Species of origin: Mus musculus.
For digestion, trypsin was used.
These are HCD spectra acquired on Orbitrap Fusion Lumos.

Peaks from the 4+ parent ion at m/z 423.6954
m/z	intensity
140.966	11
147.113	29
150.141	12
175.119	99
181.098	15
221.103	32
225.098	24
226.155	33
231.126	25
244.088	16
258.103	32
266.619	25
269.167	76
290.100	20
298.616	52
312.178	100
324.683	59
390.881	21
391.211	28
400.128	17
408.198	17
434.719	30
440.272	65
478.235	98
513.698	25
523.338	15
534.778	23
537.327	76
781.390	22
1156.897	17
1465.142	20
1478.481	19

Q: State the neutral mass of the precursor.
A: Using (m/z − 1.00728) × 4, the mass is 1690.752 Da.

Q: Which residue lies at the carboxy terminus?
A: R, that is, arginine.

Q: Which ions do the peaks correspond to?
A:
175.119: y1+
221.103: b2-CH4SO+
225.098: internal-SH
226.155: internal-PK
244.088: b4++
269.167: y4++
290.100: internal-SSD
312.178: y2+
324.683: y5-H2O++
400.128: b3+
434.719: y7++
440.272: y3+
478.235: y8++
513.698: b9++
534.778: y9++
537.327: y4+
781.390: y6+

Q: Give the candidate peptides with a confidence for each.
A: M[+15.9949]HDSHLSSDEPKHR (0.99)

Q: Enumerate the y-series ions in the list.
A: y1, y2, y3, y4, y6, y7, y8 and y9.

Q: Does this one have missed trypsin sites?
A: 1 (after K12).

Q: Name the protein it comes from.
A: Excitatory amino acid transporter 2 (Slc1a2, P43006), residues 18 to 31.

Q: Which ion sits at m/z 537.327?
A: m/z 537.327: y4+, the last 4 residues (PKHR), charge 1+.